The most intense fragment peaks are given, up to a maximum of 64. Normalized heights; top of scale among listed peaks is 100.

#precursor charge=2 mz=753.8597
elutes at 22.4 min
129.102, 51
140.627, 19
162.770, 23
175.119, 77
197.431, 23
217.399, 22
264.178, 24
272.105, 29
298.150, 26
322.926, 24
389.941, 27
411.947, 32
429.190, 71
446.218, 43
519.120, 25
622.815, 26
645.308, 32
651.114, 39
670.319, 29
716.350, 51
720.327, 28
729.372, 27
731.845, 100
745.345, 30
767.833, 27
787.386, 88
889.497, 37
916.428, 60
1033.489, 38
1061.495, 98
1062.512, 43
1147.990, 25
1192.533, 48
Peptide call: TGRFEEAAGAAPC(pam)R
P(correct): 75%
Could also be: n/a
Precursor neutral mass: 1505.705 Da
Peak labels:
y(1)	175.119
y(3)	446.218
y(6)	645.308
y(7)	716.350
y(8)	787.386
y(9)	916.428
y(11)	1192.533
b(6)	720.327
b(11)	1061.495
y(3)-17	429.190
b(3)-17	298.150
p-17^2	745.345
internal PC(pam)	272.105

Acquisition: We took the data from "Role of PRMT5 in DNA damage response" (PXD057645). The sample originates from Homo sapiens. Digestion protease: trypsin. Mass spectrometer Orbitrap Exploris 240, fragmentation HCD.